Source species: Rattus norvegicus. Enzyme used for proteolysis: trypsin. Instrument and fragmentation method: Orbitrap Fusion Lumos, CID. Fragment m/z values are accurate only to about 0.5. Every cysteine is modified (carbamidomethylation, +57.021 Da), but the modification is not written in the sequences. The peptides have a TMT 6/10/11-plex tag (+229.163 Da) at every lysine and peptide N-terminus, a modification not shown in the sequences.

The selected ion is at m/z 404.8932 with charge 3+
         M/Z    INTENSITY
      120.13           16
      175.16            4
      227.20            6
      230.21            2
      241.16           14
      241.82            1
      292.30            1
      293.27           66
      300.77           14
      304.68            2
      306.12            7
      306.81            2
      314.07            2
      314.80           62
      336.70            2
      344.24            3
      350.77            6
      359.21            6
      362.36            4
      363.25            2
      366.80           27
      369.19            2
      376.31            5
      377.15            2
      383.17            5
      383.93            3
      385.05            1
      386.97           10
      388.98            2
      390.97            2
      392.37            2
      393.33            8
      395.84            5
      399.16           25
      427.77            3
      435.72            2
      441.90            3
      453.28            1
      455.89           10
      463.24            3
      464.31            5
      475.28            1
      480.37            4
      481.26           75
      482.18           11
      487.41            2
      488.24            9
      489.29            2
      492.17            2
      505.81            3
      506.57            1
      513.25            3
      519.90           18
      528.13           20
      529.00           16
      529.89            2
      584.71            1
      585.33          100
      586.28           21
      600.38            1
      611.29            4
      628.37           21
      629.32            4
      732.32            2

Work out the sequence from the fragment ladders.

The precursor m/z of 404.8932 at charge 3+ translates to a neutral mass of 1211.658 Da.

y ions, from the C-terminus, starting at water plus a proton (19.018):
y1 175.16: +156.14 = R
y3 359.21: +184.05 = possibly A + L/I, or P + S
y4 488.24: +129.03 = E
y5 585.33: +97.09 = P
Mass difference, last y ion to MH+: 627.34 = a gap (residues unknown)

b-ion series, N-terminus onward, starting at 1.007 (a proton):
b1 344.24: +343.23 = N with the terminal +229.16
b2 481.26: +137.02 = H
b3 628.37: +147.11 = F

The steps fix NHFPE<gap 184.05>R, where a mass stands for residues that they leave open.

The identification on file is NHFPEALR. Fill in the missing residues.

AL weighs 184.121, for the gap of 184.05.
Its calculated mass is 1211.661 Da, and the precursor gives 1211.658.

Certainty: 99%
Fragment assignments: y5 = 585.33; b2 = 481.26; y5^2 = 293.27; b3^2 = 314.80; y6^2 = 366.80; precursor-H2O^3 = 399.16; y5+i = 586.28; b3 = 628.37; b7^2 = 519.90; immonium F = 120.13; b2^2 = 241.16; b2+i = 482.18; y4 = 488.24; y3 = 359.21; b2-NH3 = 464.31; y1 = 175.16; b3+i = 629.32; b3-NH3 = 611.29; b1 = 344.24; b5^2 = 427.77; y4+i = 489.29